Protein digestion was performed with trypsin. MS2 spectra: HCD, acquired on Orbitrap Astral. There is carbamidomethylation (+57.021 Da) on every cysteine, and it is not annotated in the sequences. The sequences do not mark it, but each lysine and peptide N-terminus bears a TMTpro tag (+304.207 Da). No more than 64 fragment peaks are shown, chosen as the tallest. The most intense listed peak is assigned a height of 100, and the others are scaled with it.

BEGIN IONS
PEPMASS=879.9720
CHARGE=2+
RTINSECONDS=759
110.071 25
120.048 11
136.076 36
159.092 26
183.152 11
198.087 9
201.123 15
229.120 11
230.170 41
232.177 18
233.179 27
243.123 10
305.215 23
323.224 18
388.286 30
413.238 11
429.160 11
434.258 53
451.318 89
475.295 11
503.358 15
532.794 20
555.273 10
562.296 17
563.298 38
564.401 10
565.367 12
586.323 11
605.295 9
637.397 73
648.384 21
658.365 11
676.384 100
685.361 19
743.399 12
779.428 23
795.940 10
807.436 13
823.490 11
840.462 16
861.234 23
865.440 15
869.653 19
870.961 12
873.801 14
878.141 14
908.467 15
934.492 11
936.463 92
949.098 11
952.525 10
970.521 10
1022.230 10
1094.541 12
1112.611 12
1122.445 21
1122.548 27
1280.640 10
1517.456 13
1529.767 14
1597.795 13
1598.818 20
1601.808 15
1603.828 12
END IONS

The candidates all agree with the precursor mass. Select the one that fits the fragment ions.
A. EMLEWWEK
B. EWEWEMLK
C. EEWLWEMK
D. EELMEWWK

D
How many b and y ions match? 4 for A, 3 for B, 3 for C and 10 for D.

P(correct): 0.99
Peak identities:
* 159.092 = Imm-W
* 305.215 = whole tag
* 434.258 = b1
* 451.318 = y1
* 563.298 = b2
* 637.397 = y2
* 648.384 = a3
* 658.365 = b3-H2O
* 676.384 = b3
* 779.428 = a4
* 807.436 = b4
* 823.490 = y3
* 870.961 = parent-H2O++
* 908.467 = a5
* 934.492 = y4-H2O
* 936.463 = b5
* 952.525 = y4
* 1122.548 = b6